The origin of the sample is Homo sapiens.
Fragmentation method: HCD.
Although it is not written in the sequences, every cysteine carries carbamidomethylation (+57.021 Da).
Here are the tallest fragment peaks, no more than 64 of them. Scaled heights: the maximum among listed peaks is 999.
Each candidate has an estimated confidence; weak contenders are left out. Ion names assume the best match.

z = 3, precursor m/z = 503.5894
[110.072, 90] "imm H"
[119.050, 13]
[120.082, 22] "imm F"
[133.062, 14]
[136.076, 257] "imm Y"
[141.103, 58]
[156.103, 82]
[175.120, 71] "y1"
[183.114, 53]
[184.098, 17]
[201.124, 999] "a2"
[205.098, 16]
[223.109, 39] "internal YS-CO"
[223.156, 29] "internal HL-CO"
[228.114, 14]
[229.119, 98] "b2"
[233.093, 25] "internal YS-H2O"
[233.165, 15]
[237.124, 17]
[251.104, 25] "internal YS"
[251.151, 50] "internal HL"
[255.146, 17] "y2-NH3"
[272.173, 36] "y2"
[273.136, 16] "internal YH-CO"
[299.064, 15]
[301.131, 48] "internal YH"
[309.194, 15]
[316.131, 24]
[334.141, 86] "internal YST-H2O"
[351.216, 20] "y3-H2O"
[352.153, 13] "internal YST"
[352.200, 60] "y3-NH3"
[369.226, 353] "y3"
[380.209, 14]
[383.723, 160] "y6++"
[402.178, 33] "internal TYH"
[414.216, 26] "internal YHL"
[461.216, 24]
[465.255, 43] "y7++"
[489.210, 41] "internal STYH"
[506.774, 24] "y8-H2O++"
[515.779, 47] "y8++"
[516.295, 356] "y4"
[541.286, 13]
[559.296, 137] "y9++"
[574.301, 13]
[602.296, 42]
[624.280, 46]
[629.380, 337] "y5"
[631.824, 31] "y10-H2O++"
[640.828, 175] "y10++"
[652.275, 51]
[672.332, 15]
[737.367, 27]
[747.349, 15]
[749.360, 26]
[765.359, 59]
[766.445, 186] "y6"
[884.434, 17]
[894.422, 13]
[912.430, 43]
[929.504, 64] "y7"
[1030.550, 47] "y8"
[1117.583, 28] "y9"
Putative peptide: DIYSTYHLFPPR
Match confidence: very high, 99%
PTMs: none
Elemental formula: C72H101N17O19
Calculated mass: 1507.7460 Da
Mass error: +0.3 ppm
Bond coverage: 10 of 11
Taxon: Homo sapiens
Measured neutral mass: 1507.746 Da
Stretches of unproven order: D1-I2